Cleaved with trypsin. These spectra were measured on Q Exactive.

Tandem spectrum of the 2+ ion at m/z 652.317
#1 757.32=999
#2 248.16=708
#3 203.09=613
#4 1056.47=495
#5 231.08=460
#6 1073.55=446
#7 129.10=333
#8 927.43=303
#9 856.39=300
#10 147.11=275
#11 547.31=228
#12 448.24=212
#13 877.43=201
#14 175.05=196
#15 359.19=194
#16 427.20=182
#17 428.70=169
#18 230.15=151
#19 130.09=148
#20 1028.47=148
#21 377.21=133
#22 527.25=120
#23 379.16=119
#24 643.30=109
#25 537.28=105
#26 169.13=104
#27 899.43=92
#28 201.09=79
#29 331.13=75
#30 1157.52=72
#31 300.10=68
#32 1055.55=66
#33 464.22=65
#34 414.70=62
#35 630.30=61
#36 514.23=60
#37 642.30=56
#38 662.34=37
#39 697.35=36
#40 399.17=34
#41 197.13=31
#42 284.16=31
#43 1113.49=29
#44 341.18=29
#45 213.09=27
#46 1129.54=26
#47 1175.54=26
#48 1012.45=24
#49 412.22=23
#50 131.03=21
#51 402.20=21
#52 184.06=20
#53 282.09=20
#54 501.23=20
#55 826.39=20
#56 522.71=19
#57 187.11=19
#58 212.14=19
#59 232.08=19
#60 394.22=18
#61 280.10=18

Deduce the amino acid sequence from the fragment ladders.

Precursor at m/z 652.317 and 2+, hence neutral mass 1302.619 Da.

Reading the y ions from the C-terminus, with water plus a proton (19.018) as the start:
y1 147.11: +128.09 = K
y2 248.16: +101.05 = T
y3 377.21: +129.05 = E
y4 448.24: +71.03 = A
y5 547.31: +99.07 = V
y6 662.34: +115.03 = D
y8 877.43: +215.09 = perhaps N + T, or Q + S (order unknown)
y10 1073.55: +196.12 = perhaps P + V (order unknown)
MH+ minus the last y ion: 230.08 = perhaps E + T (order unknown)

Beginning at a proton (1.007), read the b ions from the N-terminus:
b2 231.08: +230.07 = perhaps D + D, or E + T (order unknown)
b4 427.20: +196.12 = perhaps P + V (order unknown)
b5 514.23: +87.03 = S
b6 642.30: +128.07 = Q
b7 757.32: +115.02 = D
b8 856.39: +99.07 = V
b9 927.43: +71.04 = A
b10 1056.47: +129.04 = E
b11 1157.52: +101.05 = T
MH+ - H2O - last b ion: 128.10 = K

What the steps support is <gap 230.07><gap 196.12>SQDVAETK; they leave the rest open.

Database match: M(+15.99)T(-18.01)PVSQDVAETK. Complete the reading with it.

230.07 = M(+15.99)T(-18.01) (calculated 230.073)
196.12 = PV (calculated 196.121)
Whole peptide: calculated 1302.613 Da, measured 1302.619.

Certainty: high
Ions assigned:
147.11,y1
248.16,y2
377.21,y3
448.24,y4
547.31,y5
662.34,y6
877.43,y8
1073.55,y10
537.28,y10^2
231.08,b2
427.20,b4
514.23,b5
642.30,b6
757.32,b7
856.39,b8
927.43,b9
1056.47,b10
1157.52,b11
129.10,y1-H2O
130.09,y1-NH3
230.15,y2-H2O
359.19,y3-H2O
1055.55,y10-H2O
203.09,a2
899.43,a9
1028.47,a10
643.30,parent-H2O^2
169.13,int. PV-CO
187.11,int. VS
197.13,int. PV
201.09,int. AE
284.16,int. PVS
331.13,int. SQD
412.22,int. PVSQ
527.25,int. PVSQD